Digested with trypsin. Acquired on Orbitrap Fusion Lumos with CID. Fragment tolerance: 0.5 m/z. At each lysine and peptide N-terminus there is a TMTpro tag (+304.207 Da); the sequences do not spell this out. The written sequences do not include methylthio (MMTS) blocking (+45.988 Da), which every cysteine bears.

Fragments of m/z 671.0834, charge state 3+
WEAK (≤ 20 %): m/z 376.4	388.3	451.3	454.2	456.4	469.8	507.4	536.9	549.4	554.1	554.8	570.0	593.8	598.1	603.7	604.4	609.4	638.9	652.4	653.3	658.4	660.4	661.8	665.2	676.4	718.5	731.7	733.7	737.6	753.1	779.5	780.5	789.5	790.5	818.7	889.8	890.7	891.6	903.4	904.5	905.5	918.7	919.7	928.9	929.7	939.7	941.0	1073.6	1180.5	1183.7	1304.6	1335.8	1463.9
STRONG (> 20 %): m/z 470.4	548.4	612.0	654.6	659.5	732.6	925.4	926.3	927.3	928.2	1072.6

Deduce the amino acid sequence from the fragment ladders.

At charge 3+, a precursor m/z of 671.0834 gives a neutral mass of 2010.228 Da.

y ions, from the C-terminus, starting at water plus a proton (19.018):
y1 451.3: +432.3 = K(+304.21)
y2 548.4: +97.1 = P
y3 676.4: +128.0 = Q
y4 789.5: +113.1 = L/I
y6 1072.6: +283.1 = maybe P + W; order not shown
MH+ - last y ion: 938.6 = residues left unassigned

In the b series, reading runs from the N-terminus and begins at a proton (1.007):
b1 376.4: +375.4 = A with the terminal +304.21
b2 507.4: +131.0 = M
b3 939.7: +432.3 = K(+304.21)
b(n) 1335.8: +396.1 = residues left unassigned
b(n) 1463.9: +128.1 = Q
Difference between MH+ less water and the last b ion: 529.3 = maybe K(+304.21) + P; order not shown

These singly charged ions give only part of the sequence: AMK[283.1]LQPK. Mass does not tell L from I, so L stands for either.

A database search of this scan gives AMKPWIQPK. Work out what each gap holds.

Gap 283.1 -> PW (283.132)
Whole peptide: calculated 2010.227 Da, measured 2010.228.

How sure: confident, 99%
What each peak is: 732.6 (b7²⁺), 548.4 (y2), 470.4 (b3²⁺), 612.0 (b5²⁺), 659.5 (b6-H2O²⁺ or y3-NH3), 1072.6 (y6), 658.4 (y3-H2O), 451.3 (y1), 789.5 (y4), 1073.6 (y6+i), 665.2 (p-H2O³⁺), 753.1 (y7²⁺), 507.4 (b2), 939.7 (b3), 549.4 (y2+i), 376.4 (b1), 676.4 (y3), 818.7 (y8²⁺), 1463.9 (b7), 536.9 (y6²⁺), 1335.8 (b6), 790.5 (y4+i)